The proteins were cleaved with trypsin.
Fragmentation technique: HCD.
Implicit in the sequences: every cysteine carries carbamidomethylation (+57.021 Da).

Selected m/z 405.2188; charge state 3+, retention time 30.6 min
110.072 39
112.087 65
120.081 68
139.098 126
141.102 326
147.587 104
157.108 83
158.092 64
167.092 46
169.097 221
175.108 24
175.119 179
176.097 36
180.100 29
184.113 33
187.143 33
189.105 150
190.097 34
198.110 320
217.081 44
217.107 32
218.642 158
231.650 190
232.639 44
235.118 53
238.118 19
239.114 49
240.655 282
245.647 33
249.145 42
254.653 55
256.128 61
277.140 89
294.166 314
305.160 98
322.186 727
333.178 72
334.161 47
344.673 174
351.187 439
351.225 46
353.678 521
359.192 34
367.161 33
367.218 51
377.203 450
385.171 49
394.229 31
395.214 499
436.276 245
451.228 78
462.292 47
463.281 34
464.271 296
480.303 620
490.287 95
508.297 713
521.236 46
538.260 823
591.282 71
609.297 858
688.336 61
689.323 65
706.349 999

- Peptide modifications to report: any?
  None to report.

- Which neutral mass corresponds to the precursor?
  Applying (m/z − 1.00728) × 3 yields 1212.635 Da.

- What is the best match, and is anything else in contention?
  {"RHTLPASEFR": "99%"}

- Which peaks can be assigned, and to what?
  {"110.072": "immonium H", "112.087": "immonium R-NH3", "120.081": "immonium F", "141.102": "internal PA-CO", "147.587": "b2^2", "157.108": "y1-H2O", "158.092": "y1-NH3", "169.097": "internal PA", "175.119": "y1", "189.105": "b3-H2O^2", "198.110": "b3^2", "217.081": "internal SE", "238.118": "internal PAS-H2O", "239.114": "internal HT", "245.647": "b4-H2O^2", "254.653": "b4^2", "256.128": "internal PAS", "277.140": "b2-NH3", "294.166": "b2", "305.160": "y2-NH3", "322.186": "y2", "344.673": "y6-H2O^2", "353.678": "y6^2", "367.218": "a3", "377.203": "b3-H2O", "385.171": "internal PASE", "395.214": "b3", "451.228": "y3", "480.303": "a4", "490.287": "b4-H2O", "508.297": "b4", "521.236": "y4-NH3", "538.260": "y4", "591.282": "y5-H2O", "609.297": "y5", "688.336": "y6-H2O", "689.323": "y6-NH3", "706.349": "y6"}

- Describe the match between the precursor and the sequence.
  The expected m/z is 405.2194, making the error -1.5 ppm.